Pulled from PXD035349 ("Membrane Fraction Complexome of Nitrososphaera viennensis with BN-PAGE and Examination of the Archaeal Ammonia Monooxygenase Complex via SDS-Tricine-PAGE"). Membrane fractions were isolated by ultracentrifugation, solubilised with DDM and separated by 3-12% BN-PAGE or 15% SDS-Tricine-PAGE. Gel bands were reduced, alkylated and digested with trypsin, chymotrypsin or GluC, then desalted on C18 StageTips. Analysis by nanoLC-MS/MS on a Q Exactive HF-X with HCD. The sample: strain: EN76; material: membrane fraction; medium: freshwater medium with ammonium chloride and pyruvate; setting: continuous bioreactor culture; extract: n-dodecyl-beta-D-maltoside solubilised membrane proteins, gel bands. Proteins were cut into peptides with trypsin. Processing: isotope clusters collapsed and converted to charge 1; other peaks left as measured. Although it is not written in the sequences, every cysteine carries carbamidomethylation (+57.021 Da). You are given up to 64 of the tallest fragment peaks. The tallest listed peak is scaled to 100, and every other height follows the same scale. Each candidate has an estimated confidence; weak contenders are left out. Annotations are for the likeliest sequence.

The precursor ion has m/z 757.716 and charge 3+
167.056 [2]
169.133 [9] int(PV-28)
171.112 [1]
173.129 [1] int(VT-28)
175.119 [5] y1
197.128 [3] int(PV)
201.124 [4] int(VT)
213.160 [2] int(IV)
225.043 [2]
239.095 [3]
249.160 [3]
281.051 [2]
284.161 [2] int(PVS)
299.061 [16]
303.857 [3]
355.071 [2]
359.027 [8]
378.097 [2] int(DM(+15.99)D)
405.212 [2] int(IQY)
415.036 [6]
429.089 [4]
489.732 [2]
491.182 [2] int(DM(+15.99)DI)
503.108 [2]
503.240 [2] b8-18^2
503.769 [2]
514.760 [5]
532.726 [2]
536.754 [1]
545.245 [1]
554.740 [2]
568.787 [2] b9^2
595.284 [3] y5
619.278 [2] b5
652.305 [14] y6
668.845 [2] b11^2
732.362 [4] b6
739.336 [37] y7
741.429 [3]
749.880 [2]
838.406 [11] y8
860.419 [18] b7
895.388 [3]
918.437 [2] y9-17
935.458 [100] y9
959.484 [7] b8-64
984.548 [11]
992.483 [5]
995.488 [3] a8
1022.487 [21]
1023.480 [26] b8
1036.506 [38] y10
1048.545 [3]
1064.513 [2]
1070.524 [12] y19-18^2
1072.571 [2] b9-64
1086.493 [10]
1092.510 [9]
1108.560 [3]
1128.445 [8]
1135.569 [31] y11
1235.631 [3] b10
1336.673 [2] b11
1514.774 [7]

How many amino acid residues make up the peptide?
The peptide has 20 residues.

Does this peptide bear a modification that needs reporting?
Reportable modification: yes; oxidation on M4.

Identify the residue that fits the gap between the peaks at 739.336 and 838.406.
Here the gap is 99.070, a match for valine (V) with its residue mass of 99.068.

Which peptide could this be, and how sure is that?
LKDM(+15.99)DIQYIVTPVSGGAYER (0.99)

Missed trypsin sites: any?
The number of missed sites is 1: after K2.

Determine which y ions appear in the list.
y1, y5, y6, y7, y8, y9, y10 and y11.